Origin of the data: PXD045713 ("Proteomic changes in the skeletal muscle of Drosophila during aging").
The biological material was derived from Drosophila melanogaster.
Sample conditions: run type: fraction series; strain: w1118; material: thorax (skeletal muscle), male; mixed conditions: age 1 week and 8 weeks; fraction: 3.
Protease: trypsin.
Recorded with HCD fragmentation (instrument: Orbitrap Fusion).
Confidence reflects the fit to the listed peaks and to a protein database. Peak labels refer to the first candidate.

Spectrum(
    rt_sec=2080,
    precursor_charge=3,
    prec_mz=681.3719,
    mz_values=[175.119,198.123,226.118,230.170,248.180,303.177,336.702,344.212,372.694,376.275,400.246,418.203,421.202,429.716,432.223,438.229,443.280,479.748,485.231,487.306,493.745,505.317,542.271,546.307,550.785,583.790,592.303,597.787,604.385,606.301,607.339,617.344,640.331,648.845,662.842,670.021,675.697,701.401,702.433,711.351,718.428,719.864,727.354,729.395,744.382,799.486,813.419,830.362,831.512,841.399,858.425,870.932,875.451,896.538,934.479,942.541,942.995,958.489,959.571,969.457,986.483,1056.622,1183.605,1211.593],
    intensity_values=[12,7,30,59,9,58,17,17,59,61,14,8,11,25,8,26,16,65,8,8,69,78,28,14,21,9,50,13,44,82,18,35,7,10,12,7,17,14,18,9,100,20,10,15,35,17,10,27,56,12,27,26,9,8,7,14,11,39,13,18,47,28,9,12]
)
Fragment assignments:
198.123  int(QP-CO)
226.118  int(QP)
230.170  cleaved tag
372.694  b4++
376.275  y1
421.202  b5-NH3++
429.716  b5++
485.231  b6-NH3++
487.306  y2-H2O
493.745  b6++
505.317  y2
542.271  b7++
597.787  b8-NH3++
604.385  y3
606.301  b8++
662.842  b9++
675.697  prec-NH3+++
701.401  y4-NH3
711.351  b10-NH3++
718.428  y4
719.864  b10++
727.354  b4-NH3
744.382  b4
831.512  y5
841.399  b5-NH3
858.425  b5
942.541  y6-NH3
958.489  a6
959.571  y6
969.457  b6-NH3
986.483  b6
1056.622  y7
1183.605  a8
1211.593  b8
Best candidate: (tmt)-RENDNQPQINVEK(tmt) [almost certain]
Modifications: a TMT 6/10/11-plex tag on the N-terminus and a TMT 6/10/11-plex tag on K13; Intensity explained: 65%; Backbone bonds with an ion: 9 of 12; Species: Drosophila melanogaster; Measured neutral mass: 2041.094 Da; Residues whose order the peaks leave open: R1-D4